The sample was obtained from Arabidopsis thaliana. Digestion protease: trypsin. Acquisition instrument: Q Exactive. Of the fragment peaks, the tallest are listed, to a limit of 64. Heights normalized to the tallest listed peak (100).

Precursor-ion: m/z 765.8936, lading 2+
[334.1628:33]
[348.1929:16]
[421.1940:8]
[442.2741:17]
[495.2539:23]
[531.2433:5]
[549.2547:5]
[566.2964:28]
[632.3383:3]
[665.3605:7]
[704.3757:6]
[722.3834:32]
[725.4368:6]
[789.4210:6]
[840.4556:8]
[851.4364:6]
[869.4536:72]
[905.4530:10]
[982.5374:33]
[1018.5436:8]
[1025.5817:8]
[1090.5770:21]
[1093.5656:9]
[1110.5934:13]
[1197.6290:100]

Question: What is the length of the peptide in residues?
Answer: A total of 13 residues.

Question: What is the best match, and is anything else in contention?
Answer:
1) FWSQIFGVAFSNK - 99%

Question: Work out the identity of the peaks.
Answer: y11 (1197.6290), y8 (869.4536), y9 (982.5374), y7 (722.3834), y5 (566.2964), y4 (495.2539), y3 (348.1929), y10 (1110.5934), y10-NH3 (1093.5656), b3 (421.1940), y6 (665.3605), y8-H2O (851.4364), y7-H2O (704.3757), b4-H2O (531.2433), b4 (549.2547)

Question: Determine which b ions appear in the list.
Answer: b3 and b4.

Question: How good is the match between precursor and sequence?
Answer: Calculated m/z: 765.8906; error: +3.9 ppm.

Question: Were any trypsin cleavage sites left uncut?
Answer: Zero.